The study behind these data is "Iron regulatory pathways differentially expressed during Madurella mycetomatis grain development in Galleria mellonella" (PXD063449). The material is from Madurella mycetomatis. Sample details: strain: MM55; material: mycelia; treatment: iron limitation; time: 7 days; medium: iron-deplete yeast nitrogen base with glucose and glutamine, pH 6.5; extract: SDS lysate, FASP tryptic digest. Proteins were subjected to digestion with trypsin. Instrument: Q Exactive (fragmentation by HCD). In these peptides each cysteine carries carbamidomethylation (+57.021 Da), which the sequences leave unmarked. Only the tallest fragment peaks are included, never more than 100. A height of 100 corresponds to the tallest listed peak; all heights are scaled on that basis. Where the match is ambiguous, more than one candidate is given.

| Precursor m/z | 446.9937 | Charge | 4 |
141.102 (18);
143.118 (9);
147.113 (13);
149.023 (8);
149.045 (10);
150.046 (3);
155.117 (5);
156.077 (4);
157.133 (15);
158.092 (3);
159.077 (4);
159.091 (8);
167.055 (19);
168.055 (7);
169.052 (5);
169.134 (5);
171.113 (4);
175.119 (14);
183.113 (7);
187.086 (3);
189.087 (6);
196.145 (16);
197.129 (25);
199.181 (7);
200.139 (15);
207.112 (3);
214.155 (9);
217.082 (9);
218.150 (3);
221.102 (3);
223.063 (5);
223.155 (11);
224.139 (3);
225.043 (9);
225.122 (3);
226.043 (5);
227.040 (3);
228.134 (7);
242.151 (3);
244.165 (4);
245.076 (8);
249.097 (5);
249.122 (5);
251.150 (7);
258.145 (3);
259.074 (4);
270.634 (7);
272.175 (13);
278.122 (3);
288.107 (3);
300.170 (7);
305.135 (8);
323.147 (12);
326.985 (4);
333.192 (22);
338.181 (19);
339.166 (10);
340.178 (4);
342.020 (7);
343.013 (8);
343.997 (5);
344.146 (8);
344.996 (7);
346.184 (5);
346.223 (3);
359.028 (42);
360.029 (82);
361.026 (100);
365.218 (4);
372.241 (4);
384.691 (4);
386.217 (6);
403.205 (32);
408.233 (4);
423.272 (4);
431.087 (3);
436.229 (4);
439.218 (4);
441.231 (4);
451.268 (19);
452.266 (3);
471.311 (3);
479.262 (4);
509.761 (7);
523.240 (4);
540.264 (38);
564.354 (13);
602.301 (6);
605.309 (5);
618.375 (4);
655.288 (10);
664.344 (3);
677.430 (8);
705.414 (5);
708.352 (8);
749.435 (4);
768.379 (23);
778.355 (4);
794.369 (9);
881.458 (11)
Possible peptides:
1) QINLIGQHILDHGGNR	secure, 99%
Modifications: none | Elemental formula: C76H125N27O23 | Monoisotopic mass: 1783.9442 Da | Bonds covered: 10 of 15 | Protein: Long chain acyl-CoA synthetase 7, peroxisomal (MMYC01_201469, A0A175WCX5) | Species: Madurella mycetomatis | Measured neutral mass: 1783.946 Da
Fragment matches:
y1-NH3+	158.092
y1+	175.119
a2+	214.155
b2-H2O+	224.139
b2-NH3+	225.122
b2+	242.151
y5++	270.634
internal-GQH	323.147
b3-H2O+	338.181
b3-NH3+	339.166
y9+++	340.178
y3+	346.184
y7++	384.691
y4+	403.205
internal-IGQH	436.229
y8++	441.231
b4-H2O+	451.268
internal-HILD	479.262
y9++	509.761
y5-NH3+	523.240
y5+	540.264
b5-H2O+	564.354
y11++	602.301
y6+	655.288
b7-H2O+	749.435
y7+	768.379
y8+	881.458